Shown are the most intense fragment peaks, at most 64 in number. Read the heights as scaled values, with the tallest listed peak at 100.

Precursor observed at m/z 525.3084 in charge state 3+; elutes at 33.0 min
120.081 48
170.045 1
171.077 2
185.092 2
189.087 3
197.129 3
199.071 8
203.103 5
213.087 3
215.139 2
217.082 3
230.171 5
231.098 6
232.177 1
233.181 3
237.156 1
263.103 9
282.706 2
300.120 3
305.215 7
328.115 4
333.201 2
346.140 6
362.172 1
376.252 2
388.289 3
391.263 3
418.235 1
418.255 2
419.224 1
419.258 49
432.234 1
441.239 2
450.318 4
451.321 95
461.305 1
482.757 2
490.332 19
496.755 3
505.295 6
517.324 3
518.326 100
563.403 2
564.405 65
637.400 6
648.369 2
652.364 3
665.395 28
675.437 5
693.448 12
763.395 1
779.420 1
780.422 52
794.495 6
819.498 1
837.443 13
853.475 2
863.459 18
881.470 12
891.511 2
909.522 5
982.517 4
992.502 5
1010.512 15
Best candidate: [TMTpro]-NVFDTELK[TMTpro]
Match confidence: 99%
Alternative assignments: -
PTMs: a TMTpro tag on the N-terminus and a TMTpro tag on K8; Share of listed intensity explained: 87%; Protein's organism: Mus musculus; Specificity: one end was not made by the enzyme
Peak identities: y1 +K[TMTpro] (451.321), y2 +L (564.405), y2++ (282.706), y3 +E (693.448), y4 +T (794.495), y5 +D (909.522), b1 +[TMTpro]-N (419.258), b2 +V (518.326), b3 +F (665.395), b4 +D (780.422), b5 +T (881.470), b6 +E (1010.512), y3-H2O (675.437), y5-H2O (891.511), b3-NH3 (648.369), b4-NH3 (763.395), b5-H2O (863.459), b6-H2O (992.502), a1 (391.263), a2 (490.332), a3 (637.400), a5 (853.475), a6 (982.517), internal DT-CO (189.087), internal DT-H2O (199.071), internal TE-CO (203.103), internal TE-H2O (213.087), internal DT (217.082), internal TE (231.098), internal FD (263.103), internal VFD (362.172), immonium F (120.081), intact tag (305.215)

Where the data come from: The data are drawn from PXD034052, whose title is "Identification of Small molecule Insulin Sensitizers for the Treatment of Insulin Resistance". Sample species: Mus musculus. Enzyme used for proteolysis: trypsin. Note that the data were acquired on Orbitrap Eclipse with HCD fragmentation.